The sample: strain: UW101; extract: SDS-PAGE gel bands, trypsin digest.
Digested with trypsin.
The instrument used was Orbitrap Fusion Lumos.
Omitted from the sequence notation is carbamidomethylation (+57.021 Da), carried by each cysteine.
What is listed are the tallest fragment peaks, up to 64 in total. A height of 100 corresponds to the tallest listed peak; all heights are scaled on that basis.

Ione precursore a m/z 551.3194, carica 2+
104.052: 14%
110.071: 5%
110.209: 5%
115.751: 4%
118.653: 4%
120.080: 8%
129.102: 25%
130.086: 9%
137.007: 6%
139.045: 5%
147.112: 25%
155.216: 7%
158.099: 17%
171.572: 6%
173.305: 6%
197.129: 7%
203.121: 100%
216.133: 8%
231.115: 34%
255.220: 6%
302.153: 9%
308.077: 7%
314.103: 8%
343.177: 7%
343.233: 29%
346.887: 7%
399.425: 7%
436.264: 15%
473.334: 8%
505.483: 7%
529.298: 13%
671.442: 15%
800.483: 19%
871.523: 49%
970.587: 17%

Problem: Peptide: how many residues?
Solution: 10 residues.

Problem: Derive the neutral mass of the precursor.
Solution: In daltons, 1100.624, from (m/z − 1.00728) × 2.

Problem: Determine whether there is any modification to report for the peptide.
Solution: Modifications to report: none.

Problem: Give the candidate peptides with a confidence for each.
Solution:
1. MVAESKLPVK 0.99

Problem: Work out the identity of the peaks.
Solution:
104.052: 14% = imm. M
110.071: 5% = ?
110.209: 5% = ?
115.751: 4% = ?
118.653: 4% = ?
120.080: 8% = ?
129.102: 25% = y1-H2O
130.086: 9% = y1-NH3
137.007: 6% = ?
139.045: 5% = ?
147.112: 25% = y1
155.216: 7% = ?
158.099: 17% = ?
171.572: 6% = ?
173.305: 6% = ?
197.129: 7% = int(PV)
203.121: 100% = a2
216.133: 8% = int(SK)
231.115: 34% = b2
255.220: 6% = ?
302.153: 9% = b3
308.077: 7% = ?
314.103: 8% = ?
343.177: 7% = ?
343.233: 29% = y3
346.887: 7% = ?
399.425: 7% = ?
436.264: 15% = y8(2+)
473.334: 8% = ?
505.483: 7% = ?
529.298: 13% = ?
671.442: 15% = y6
800.483: 19% = y7
871.523: 49% = y8
970.587: 17% = y9